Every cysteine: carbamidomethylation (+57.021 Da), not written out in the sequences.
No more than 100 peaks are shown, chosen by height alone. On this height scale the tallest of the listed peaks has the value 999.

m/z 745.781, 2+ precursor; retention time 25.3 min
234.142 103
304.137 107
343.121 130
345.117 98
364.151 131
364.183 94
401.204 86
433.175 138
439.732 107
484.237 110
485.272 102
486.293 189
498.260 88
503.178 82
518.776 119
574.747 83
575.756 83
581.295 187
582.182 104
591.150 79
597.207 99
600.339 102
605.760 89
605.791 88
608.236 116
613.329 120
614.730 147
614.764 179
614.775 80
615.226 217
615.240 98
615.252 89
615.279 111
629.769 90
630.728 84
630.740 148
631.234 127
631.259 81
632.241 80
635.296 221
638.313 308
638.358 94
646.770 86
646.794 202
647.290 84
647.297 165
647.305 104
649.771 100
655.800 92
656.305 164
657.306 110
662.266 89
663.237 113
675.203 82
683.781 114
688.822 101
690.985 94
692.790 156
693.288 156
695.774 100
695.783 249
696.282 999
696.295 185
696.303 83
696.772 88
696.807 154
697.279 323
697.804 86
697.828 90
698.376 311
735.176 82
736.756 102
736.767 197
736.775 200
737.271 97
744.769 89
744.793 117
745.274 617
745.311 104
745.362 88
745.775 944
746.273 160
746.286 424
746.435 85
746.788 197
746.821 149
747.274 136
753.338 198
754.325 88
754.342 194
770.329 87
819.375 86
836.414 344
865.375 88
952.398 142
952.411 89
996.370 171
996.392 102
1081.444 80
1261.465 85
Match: FDTMY(+79.97)DGPSYSK
Estimated confidence: good, 90%
Next best: none
PTMs: phosphorylation on Y5; Matched intensity: 22%; Bonds covered: 8 of 11; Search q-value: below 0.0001; Protein match: Neurabin-1 (PPP1R9A, Q9ULJ8)
Explained peaks:
234.14	y2
364.15	b3
484.24	y4
581.30	y5
614.73	y10++
615.23	y10++ isotope
638.31	y6
663.24	y11-H2O++
736.78	parent-H2O++
737.27	parent-H2O++ isotope
745.78	parent++
746.27	parent++ isotope
753.34	y7
754.34	y7 isotope
996.37	y8

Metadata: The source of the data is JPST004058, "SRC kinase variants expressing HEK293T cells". Taxonomy: Homo sapiens. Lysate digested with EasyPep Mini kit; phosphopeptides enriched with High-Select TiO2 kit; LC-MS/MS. Sample details: strain: HEK293T; material: cell lysate; extract: TiO2 phosphopeptide enrichment. Digestion protease: trypsin.